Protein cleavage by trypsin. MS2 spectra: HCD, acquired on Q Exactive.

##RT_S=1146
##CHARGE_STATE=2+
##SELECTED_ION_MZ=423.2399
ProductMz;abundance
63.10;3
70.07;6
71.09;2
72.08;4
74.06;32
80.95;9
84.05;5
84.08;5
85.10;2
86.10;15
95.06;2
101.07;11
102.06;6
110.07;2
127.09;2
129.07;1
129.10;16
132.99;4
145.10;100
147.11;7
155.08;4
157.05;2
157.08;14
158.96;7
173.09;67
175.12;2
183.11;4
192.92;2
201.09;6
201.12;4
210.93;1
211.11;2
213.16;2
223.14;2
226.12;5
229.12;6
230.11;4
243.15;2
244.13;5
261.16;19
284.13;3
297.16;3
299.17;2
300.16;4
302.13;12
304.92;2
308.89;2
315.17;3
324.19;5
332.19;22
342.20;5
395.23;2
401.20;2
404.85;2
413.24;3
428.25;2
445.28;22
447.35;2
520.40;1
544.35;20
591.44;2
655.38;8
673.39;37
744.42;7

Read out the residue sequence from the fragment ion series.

Neutral mass 844.465 Da (precursor m/z 423.2399, 2+).

Take water plus a proton (19.018) as the start and read the y series from the C-terminus:
y1 147.11: +128.09 = K
y2 261.16: +114.05 = N
y3 332.19: +71.03 = A
y4 445.28: +113.09 = L/I
y5 544.35: +99.07 = V
y6 673.39: +129.04 = E
y7 744.42: +71.03 = A
Last y ion to MH+: 101.05 = T

b ions read from the N-terminal end; the starting point is a proton (1.007):
b2 173.09: +172.08 = a mass that would fit A + T
b3 302.13: +129.04 = E
b4 401.20: +99.07 = V

TAEVLANK, calculated mass 844.465 Da, is the peptide that was matched. Caveat: nothing in these steps tells L from I.

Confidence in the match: 99%
Fragment ions:
  72.08 Imm-V
  74.06 a1
  84.05 Imm-E-H2O
  84.08 Imm-K-NH3
  86.10 Imm-L/I
  102.06 Imm-E
  129.10 y1-H2O
  145.10 a2
  147.11 y1
  155.08 b2-H2O
  173.09 b2
  201.09 internal AE
  201.12 internal EV-CO
  211.11 internal EV-H2O
  213.16 internal VL
  223.14 y4++
  229.12 internal EV
  243.15 y2-H2O
  244.13 y2-NH3
  261.16 y2
  284.13 b3-H2O
  299.17 internal LAN
  300.16 internal AEV
  302.13 b3
  315.17 y3-NH3
  324.19 internal EVL-H2O
  332.19 y3
  342.20 internal EVL
  401.20 b4
  413.24 internal AEVL
  428.25 y4-NH3
  445.28 y4
  544.35 y5
  655.38 y6-H2O
  673.39 y6
  744.42 y7